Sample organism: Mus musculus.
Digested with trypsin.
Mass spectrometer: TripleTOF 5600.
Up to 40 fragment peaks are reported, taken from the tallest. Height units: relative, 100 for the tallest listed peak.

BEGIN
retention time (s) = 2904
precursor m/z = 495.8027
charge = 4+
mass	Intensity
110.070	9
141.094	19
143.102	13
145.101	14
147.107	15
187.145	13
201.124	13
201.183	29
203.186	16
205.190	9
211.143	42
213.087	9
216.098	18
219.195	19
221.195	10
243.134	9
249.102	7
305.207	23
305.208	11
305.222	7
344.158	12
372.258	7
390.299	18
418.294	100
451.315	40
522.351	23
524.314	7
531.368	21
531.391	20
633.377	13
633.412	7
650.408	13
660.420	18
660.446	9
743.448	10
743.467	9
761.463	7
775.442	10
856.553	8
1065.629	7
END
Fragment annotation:
y1 +K[+304.2054]	451.315
y2 +A	522.351
y3 +Q	650.408
b1 +[+304.2054]-I	418.294
b3 +IE	660.420
b4 +T	761.463
y3-17	633.377
b4-18	743.448
a1	390.299
int(LS)	201.124
int(SQ)	216.098
int(IE)	243.134
whole tag	305.208
Top hit: [+304.2054]-IIETLSQQLQAK[+304.2054]
ID confidence: very high, 99%
Lower-ranked matches: none
Modified residues: an iTRAQ 8-plex tag on the N-terminus and an iTRAQ 8-plex tag on K12; Explained intensity: 44%; From protein: Prefoldin subunit 2 (Pfdn2, O70591); Residues: 100-111; Taxon: Mus musculus; Precursor neutral mass: 1979.182 Da; Order not fixed by the main ion series: I2-E3, L5-L9